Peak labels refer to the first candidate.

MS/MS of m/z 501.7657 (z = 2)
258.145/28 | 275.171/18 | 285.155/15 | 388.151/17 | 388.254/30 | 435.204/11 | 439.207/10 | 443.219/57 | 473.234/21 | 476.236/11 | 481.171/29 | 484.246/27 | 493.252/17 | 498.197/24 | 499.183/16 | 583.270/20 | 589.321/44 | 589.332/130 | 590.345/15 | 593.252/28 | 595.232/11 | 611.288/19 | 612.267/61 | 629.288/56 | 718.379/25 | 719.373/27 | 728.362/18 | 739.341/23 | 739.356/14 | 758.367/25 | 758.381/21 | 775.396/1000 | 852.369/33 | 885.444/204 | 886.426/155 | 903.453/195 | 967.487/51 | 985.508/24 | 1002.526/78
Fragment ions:
y2 +QK 275.171
y3 +I 388.254
y5 +SN 589.332
y6 +E 718.379
y7 +G 775.396
y8 +Q 903.453
b3 +VQG 285.155
b7 728.362
y2-17 258.145
y7-17 758.367
y8-18 885.444
y8-17 886.426
y8-18^2+ 443.219
precursor-17^2+ 493.252
precursor 1002.526
Candidate sequences: {"VQGESNIQK": 0.99}
Theoretical neutral mass: 1001.5142 Da; Precursor error: +2.7 ppm; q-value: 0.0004; Source protein: Internal (Core) protein (A0A6M4B765); Residues: 240-248; Measured neutral mass: 1001.517 Da; Residues the ladder does not order: S5-N6, Q8-K9

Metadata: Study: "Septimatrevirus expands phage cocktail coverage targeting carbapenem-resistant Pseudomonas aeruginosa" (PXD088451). The proteins were cleaved with trypsin. The instrument in this experiment was timsTOF HT.